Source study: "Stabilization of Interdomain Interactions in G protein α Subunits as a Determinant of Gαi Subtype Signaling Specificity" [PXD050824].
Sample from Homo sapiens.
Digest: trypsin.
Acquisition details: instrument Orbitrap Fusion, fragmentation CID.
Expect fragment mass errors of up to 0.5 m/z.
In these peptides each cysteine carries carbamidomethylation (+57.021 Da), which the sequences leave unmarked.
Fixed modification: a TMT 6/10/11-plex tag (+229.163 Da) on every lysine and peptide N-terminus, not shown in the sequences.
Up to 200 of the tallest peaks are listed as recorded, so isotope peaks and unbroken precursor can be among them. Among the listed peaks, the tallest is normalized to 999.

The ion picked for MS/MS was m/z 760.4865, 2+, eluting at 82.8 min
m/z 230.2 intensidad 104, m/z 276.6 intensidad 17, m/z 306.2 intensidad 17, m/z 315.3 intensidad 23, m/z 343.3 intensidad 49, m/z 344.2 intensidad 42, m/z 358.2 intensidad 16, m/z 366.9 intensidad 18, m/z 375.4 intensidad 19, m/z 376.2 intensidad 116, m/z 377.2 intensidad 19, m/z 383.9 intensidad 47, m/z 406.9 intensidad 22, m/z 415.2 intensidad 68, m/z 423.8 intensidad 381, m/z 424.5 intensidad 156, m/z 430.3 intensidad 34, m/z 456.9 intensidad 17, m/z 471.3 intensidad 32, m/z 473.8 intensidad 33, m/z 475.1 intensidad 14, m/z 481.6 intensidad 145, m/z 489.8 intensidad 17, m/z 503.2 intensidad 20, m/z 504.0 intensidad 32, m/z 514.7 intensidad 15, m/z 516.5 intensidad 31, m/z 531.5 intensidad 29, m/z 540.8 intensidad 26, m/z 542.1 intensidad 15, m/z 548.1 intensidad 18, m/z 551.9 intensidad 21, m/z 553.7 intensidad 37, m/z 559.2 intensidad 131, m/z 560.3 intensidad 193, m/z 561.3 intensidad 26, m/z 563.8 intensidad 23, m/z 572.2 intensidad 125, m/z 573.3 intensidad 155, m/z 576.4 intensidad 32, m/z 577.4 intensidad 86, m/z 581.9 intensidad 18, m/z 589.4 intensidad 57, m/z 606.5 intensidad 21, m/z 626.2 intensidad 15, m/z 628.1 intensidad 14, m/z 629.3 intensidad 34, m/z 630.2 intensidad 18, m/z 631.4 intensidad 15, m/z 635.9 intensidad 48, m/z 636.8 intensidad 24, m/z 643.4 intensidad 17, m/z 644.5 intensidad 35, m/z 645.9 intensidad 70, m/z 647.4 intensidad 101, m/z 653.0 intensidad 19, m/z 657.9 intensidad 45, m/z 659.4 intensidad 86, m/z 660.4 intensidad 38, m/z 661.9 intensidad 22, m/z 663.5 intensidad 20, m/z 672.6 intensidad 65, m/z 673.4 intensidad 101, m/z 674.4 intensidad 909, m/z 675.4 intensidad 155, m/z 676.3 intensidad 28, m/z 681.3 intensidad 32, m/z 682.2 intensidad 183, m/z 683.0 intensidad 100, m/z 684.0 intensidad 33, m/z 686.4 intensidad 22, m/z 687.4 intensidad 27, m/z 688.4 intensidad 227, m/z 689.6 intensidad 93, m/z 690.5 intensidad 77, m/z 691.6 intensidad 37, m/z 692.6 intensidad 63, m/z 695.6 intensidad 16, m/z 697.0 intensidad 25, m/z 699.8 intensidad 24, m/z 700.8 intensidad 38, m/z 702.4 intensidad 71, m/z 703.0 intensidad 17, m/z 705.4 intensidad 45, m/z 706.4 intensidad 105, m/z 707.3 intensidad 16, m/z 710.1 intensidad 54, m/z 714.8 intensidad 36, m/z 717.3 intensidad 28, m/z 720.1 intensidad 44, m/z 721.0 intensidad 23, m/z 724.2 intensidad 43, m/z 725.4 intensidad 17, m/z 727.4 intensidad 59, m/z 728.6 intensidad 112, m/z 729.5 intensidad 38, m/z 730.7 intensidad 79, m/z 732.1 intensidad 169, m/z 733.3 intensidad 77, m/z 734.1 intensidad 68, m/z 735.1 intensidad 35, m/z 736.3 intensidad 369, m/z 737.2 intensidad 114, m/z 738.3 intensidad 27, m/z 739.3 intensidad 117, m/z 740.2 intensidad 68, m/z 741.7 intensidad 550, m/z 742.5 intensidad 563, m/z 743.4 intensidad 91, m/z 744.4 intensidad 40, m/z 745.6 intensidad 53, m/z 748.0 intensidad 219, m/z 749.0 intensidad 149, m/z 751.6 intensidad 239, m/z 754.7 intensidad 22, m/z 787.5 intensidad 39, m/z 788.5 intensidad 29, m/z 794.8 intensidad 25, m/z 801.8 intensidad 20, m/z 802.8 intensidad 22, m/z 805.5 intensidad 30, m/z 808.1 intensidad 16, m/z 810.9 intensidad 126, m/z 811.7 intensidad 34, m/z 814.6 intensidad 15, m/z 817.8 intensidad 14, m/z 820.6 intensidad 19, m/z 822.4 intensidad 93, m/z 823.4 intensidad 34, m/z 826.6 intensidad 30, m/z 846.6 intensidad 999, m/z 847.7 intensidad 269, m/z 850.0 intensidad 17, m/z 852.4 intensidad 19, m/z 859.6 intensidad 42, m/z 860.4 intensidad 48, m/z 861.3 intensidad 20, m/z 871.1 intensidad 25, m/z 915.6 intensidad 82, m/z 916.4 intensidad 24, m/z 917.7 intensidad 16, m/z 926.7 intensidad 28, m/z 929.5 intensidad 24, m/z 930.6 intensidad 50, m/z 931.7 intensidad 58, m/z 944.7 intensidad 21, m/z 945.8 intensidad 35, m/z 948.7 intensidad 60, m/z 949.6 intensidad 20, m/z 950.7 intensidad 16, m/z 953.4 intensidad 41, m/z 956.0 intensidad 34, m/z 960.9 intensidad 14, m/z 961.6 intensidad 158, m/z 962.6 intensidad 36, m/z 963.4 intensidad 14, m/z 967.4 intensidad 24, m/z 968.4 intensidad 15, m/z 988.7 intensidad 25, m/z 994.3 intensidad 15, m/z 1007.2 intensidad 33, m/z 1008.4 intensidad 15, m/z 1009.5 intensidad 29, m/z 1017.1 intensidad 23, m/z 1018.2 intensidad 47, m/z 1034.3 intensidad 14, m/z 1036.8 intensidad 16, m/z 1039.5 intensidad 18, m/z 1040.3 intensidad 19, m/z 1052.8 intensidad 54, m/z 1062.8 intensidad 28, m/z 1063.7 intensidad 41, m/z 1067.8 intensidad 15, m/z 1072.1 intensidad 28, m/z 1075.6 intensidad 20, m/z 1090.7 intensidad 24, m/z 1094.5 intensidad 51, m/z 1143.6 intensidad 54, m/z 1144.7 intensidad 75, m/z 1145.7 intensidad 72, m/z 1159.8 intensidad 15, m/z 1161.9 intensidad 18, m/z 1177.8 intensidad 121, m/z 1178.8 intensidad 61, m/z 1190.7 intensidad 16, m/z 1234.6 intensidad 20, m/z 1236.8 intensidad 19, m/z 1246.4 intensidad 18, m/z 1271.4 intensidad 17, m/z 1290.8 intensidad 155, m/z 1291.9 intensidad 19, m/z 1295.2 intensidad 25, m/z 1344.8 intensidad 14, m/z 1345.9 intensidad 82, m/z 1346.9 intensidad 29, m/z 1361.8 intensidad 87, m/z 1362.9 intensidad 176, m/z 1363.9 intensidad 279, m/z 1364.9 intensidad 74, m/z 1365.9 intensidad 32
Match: ISEDKLK - 75%
Measured neutral mass: 1518.958 Da
Peak labels: 315.3 -> a1 | 343.3 -> b1 | 376.2 -> y1 | 377.2 -> y1 isotope | 430.3 -> b2 | 481.6 -> y4++ | 559.2 -> b3 | 674.4 -> b4 | 675.4 -> b4 isotope | 751.6 -> precursor-H2O++ | 846.6 -> y3 | 847.7 -> y3 isotope | 961.6 -> y4 | 962.6 -> y4 isotope | 1090.7 -> y5 | 1144.7 -> b6 | 1177.8 -> y6 | 1178.8 -> y6 isotope